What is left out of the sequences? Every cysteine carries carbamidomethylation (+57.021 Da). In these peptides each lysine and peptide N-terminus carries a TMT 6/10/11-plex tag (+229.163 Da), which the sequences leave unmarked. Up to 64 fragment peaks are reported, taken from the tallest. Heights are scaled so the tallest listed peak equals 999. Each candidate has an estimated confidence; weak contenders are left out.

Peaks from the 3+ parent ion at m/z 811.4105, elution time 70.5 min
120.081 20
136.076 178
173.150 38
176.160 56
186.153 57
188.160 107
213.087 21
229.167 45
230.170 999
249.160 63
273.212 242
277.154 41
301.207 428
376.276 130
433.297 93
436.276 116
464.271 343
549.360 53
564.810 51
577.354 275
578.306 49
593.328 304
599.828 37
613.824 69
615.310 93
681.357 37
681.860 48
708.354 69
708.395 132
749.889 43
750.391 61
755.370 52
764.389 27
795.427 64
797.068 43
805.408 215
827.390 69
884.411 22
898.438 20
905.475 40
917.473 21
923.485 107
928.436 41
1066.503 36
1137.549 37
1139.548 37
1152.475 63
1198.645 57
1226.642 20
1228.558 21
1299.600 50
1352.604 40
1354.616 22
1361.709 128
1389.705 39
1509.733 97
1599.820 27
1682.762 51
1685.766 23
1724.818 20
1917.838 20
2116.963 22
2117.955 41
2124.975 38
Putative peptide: AYLMSQPLAYHTPDCGK, carrying a sodium ion in place of a proton (+21.982 Da) at an undetermined site - 90%
Marked peaks: 136.08 (Imm-Y), 230.17 (cleaved tag), 249.16 (YL-CO internal), 273.21 (a1), 277.15 (YL internal), 301.21 (b1), 376.28 (y1), 433.30 (y2), 436.28 (a2), 464.27 (b2), 549.36 (a3), 577.35 (b3), 593.33 (y3), 708.40 (b4), 755.37 (y11++), 795.43 (b5), 805.41 (precursor-H2O+++), 827.39 (y5), 905.48 (b6-H2O), 923.49 (b6), 928.44 (y6), 1066.50 (y16++), 1228.56 (y8), 1299.60 (y9), 1509.73 (y11), 1724.82 (y13)

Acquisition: Sample organism: Mus musculus. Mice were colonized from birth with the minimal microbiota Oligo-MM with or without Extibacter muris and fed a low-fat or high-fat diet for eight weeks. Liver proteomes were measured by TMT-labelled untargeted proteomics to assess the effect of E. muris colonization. Recorded for this sample: material: liver. Proteins were digested with trypsin. Measured on Q Exactive HF.